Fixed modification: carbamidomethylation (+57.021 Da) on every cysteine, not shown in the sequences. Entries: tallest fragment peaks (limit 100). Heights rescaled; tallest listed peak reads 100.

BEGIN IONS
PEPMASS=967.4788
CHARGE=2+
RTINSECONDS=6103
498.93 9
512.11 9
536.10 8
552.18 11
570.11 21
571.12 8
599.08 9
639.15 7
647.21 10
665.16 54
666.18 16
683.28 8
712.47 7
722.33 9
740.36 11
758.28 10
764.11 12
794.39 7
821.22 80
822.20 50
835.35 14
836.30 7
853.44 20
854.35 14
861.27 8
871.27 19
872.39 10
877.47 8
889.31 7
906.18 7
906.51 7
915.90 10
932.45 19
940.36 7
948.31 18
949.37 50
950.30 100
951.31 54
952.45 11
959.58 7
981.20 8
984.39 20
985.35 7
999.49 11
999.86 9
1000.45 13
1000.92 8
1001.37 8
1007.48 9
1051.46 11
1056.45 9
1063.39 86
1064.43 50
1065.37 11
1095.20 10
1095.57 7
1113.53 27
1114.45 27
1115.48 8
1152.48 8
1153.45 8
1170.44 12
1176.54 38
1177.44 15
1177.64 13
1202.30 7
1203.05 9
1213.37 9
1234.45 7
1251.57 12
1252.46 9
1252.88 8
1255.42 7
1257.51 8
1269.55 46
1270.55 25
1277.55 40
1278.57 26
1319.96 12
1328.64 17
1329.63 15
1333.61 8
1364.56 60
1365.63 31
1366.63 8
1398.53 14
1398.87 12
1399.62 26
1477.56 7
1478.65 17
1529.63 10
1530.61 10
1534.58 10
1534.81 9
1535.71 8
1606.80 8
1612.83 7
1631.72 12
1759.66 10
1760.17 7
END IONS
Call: AAADAGLSTLIEGVEMTER (near certain)
Calculated monoisotopic mass: 1932.9463 Da; Mass error: -1.7 ppm; Matched intensity: 62%; Bond coverage: 14 of 18; Measured neutral mass: 1932.943 Da
Ion assignments:
* 536.10 = y4
* 665.16 = y5
* 764.11 = y6
* 821.22 = y7
* 950.30 = y8
* 1063.39 = y9
* 1176.54 = y10
* 1277.55 = y11
* 1364.56 = y12
* 1477.56 = y13
* 1534.58 = y14
* 861.27 = y16²⁺
* 570.11 = b7
* 758.28 = b9
* 871.27 = b10
* 984.39 = b11
* 1113.53 = b12
* 1170.44 = b13
* 1269.55 = b14
* 1398.53 = b15
* 1529.63 = b16
* 1759.66 = b18
* 647.21 = y5-H2O
* 794.39 = y15-H2O²⁺
* 552.18 = b7-H2O
* 639.15 = b8-H2O
* 1095.57 = b12-H2O
* 1152.48 = b13-H2O
* 1251.57 = b14-H2O
* 571.12 = b7+i
* 666.18 = y5+i
* 822.20 = y7+i
* 872.39 = b10+i
* 951.31 = y8+i
* 985.35 = b11+i
* 1064.43 = y9+i
* 1177.44 = y10+i
* 1252.46 = b14-H2O+i
* 1270.55 = b14+i
* 1278.57 = y11+i
* 1365.63 = y12+i
* 1530.61 = b16+i

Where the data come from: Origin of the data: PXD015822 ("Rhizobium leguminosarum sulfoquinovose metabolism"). The sample was prepared from Rhizobium cf. leguminosarum. Conditions of this sample: material: whole cell lysate; treatment: sulfoquinovose. Protease for the digest: trypsin. Fragmentation was carried out by CID, with LTQ Orbitrap Elite as the instrument. Fragment m/z values are accurate only to about 0.5.